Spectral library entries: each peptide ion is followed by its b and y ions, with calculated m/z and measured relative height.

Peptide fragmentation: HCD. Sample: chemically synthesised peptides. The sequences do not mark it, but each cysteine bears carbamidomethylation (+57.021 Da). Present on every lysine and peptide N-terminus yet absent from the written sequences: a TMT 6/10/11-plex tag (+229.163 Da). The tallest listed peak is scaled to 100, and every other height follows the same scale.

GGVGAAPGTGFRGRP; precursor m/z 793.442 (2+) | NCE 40
116.07 4 y1
272.17 6 y2
287.19 22 b1
329.19 18 y3
344.21 39 b2
443.28 41 b3
500.30 41 b4
508.28 4 y10++
571.34 96 b5
629.35 18 b12++
642.38 100 b6
657.86 6 b13++
735.91 71 b14++
796.45 6 b8
847.45 6 y8
897.50 8 b9
944.51 14 y9
954.52 8 b10
1101.59 10 b11
1143.60 8 y12
1257.69 6 b12
1299.69 4 y14

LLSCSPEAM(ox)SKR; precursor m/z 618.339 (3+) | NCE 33
175.12 35 y1
266.69 19 y2++
310.21 16 y3++
343.25 68 b1
383.73 3 y4++
419.24 100 y5++
456.34 33 b2
532.29 10 y7++
543.37 17 b3
575.81 9 y8++
655.82 8 y9++
699.34 20 y10++
703.40 14 b4
755.88 30 y11++
790.43 36 b5
839.95 14 b11++
887.49 3 b6
1016.53 29 b7

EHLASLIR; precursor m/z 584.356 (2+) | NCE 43
175.12 100 y1
288.20 17 y2
340.70 25 b4++
359.21 43 b1
384.22 24 b5++
401.29 7 y3
488.32 7 y4
496.27 80 b2
559.36 14 y5
609.36 25 b3
672.44 18 y6
680.39 24 b4
767.42 22 b5
809.50 28 y7

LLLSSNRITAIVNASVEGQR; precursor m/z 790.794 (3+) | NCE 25
360.20 67 y3
507.32 33 b7++
1006.09 100 b17++
1014.56 67 y19++
1098.63 33 b19++

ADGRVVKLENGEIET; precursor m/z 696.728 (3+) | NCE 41
120.07 39 y1
249.11 4 y2
301.21 17 b1
315.18 19 b4++
364.72 3 b5++
414.25 3 b6++
416.23 100 b2
473.26 4 b3
592.88 9 b7++
629.36 4 b4
649.42 7 b8++
713.94 16 b9++
728.43 3 b5
770.96 23 b10++
799.47 25 b11++
808.46 3 y12++
827.49 6 b6
836.98 7 y13++
864.00 57 b12++

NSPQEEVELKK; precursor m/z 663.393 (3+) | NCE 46
344.21 100 b1
367.27 3 y2++
376.28 59 y1
423.81 4 y3++
431.25 78 b2
528.30 5 b3
537.87 5 y5++
656.36 24 b4
733.53 13 y2
785.40 21 b5
846.62 8 y3
914.44 33 b6
975.66 9 y4
1013.51 6 b7
1142.55 10 b8

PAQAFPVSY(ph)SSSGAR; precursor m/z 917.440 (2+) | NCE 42
175.12 53 y1
246.16 9 y2
303.18 17 y3
327.22 6 b1
390.21 18 y4
398.26 60 b2
477.24 12 y5
526.32 100 b3
564.27 9 y6
597.36 81 b4
744.42 54 b5
807.30 3 y7
841.48 3 b6
894.34 8 y8
940.55 10 b7
1027.58 2 b8
1090.46 24 y10
1237.52 7 y11
1308.56 5 y12
1357.64 2 b10
1659.76 5 b14

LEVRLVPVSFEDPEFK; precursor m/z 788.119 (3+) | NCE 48
343.25 48 b1
364.24 100 b4++
376.28 97 y1
420.78 12 b5++
470.31 9 b6++
472.30 96 b2
518.84 11 b7++
523.34 73 y2
568.37 6 b8++
571.37 36 b3
611.89 5 b9++
652.39 24 y3
727.47 14 b4
749.44 65 y4
749.95 3 b11++
807.46 6 b12++
840.55 5 b5
864.47 3 y5
939.62 4 b6
1135.74 2 b8
1222.77 2 b9